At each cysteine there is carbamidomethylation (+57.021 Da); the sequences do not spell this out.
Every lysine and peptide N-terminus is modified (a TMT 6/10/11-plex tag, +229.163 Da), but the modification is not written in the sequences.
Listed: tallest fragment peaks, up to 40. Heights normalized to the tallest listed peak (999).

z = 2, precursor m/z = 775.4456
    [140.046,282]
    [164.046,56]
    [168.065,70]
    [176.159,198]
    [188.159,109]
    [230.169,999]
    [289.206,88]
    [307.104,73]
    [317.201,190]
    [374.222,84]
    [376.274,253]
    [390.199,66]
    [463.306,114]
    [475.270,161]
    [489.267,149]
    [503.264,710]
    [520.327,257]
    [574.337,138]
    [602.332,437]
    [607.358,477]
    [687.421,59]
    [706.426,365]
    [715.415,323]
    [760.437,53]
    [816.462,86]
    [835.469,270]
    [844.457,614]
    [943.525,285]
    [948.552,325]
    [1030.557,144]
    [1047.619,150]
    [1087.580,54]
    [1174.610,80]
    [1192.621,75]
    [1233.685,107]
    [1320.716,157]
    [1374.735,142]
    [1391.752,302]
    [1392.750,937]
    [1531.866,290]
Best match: SGEVLEVSGSK, high, 99%
Modified residues: only the fixed ones | Elemental formula: C61[13C]8H118N14[15N]2O23 | Calculated monoisotopic mass: 1548.8765 Da | Mass error: +0.1 ppm | Share of listed intensity explained: 70% | Cleavages seen: 10 of 10 | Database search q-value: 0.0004 | Organism: Nematostella vectensis | Residues whose order the peaks leave open: none
Labelled peaks: [(376.274, "y1"), (463.306, "y2"), (520.327, "y3"), (607.358, "y4"), (706.426, "y5"), (835.469, "y6"), (948.552, "y7"), (1047.619, "y8"), (1233.685, "y10"), (317.201, "b1"), (374.222, "b2"), (503.264, "b3"), (602.332, "b4"), (715.415, "b5"), (844.457, "b6"), (943.525, "b7"), (1030.557, "b8"), (1087.580, "b9"), (1174.610, "b10"), (289.206, "a1"), (475.270, "a3"), (574.337, "a4"), (687.421, "a5"), (816.462, "a6"), (230.169, "intact tag")]

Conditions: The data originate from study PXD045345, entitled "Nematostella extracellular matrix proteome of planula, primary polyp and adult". The sample derives from Nematostella vectensis. Experimental condition: material: decellularized mesoglea (extracellular matrix). The protease used was trypsin. The instrument in this experiment was Q Exactive.